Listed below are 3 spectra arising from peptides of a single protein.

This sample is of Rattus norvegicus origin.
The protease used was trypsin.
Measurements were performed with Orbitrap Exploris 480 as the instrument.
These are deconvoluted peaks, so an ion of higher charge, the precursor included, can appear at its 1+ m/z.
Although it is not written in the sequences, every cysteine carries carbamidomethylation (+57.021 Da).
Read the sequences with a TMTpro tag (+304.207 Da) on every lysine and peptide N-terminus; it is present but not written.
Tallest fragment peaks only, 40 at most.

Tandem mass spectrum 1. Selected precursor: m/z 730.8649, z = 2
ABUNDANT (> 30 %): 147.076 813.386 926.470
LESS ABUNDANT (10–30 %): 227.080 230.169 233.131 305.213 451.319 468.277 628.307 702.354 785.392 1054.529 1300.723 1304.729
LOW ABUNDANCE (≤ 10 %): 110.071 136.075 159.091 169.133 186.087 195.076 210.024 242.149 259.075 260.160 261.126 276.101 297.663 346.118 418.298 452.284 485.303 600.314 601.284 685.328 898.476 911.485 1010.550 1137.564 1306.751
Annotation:
  147.08 y1+ +Q
  260.16 y2+ +I
  468.28 b1+ +Y
  628.31 b2+ +C
  685.33 b3+ +G
  813.39 b4+ +Q
  926.47 b5+ +L
  1054.53 b6+ +Q
  242.15 y2-H2O+
  1137.56 b7-CH4SO+
  600.31 a2+
  785.39 a4+
  898.48 a5+
  186.09 GQ internal
  233.13 M[Oxidation]I-CO internal
  261.13 M[Oxidation]I internal
  276.10 QM[Oxidation] internal
  346.12 CGQ internal
  136.08 imm. Y
  305.21 intact tag
First choice: YCGQLQM[Oxidation]IQ (prob. 0.99)

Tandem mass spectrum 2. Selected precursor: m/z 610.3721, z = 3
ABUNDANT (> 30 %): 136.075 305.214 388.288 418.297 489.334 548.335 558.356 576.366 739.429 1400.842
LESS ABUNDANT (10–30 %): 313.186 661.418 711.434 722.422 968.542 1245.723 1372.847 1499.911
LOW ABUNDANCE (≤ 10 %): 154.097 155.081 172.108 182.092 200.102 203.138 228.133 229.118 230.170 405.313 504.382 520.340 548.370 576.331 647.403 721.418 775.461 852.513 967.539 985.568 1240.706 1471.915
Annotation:
  203.14 y2+ +AL
  418.30 b1+ +L
  489.33 b2+ +A
  576.37 b3+ +S
  739.43 b4+ +Y
  852.51 b5+ +L
  967.54 b6+ +D
  313.19 y3-H2O+
  558.36 b3-H2O+
  721.42 b4-H2O+
  548.37 a3+
  711.43 a4+
  172.11 QA-CO internal
  200.10 QA internal
  228.13 VQ internal
  229.12 LD internal
  520.34 DK-CO internal
  548.34 DK internal
  647.40 DKV internal
  661.42 LDK internal
  775.46 DKVQ internal
  136.08 imm. Y
  305.21 intact tag
First choice: LASYLDKVQAL (prob. 0.99)

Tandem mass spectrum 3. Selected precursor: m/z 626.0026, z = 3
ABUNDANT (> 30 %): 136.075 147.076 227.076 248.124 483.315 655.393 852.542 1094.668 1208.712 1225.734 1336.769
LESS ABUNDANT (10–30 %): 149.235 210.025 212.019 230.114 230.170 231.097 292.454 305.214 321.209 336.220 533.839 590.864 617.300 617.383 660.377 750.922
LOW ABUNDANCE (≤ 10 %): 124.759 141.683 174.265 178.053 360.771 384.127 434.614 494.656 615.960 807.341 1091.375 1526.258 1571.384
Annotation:
  147.08 y1+ +Q
  248.12 y2+ +T
  852.54 b2+ +KD
  483.32 b3++ +I
  1094.67 b4+ +E
  1208.71 b5+ +N
  1336.77 b6+ +Q
  230.11 y2-H2O+
  231.10 y2-NH3+
  660.38 b6-NH3++
  136.08 imm. Y
  305.21 intact tag
First choice: KDIENQYETQ (prob. 0.99)

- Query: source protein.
  Keratin, type I cytoskeletal 9 (KRT9, P35527, Homo sapiens).

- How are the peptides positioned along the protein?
  LASYLDKVQAL (164-174), KDIENQYETQ (339-348), YCGQLQMIQ (405-413).

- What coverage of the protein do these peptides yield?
  Out of 623 residues, 30; that is 5%.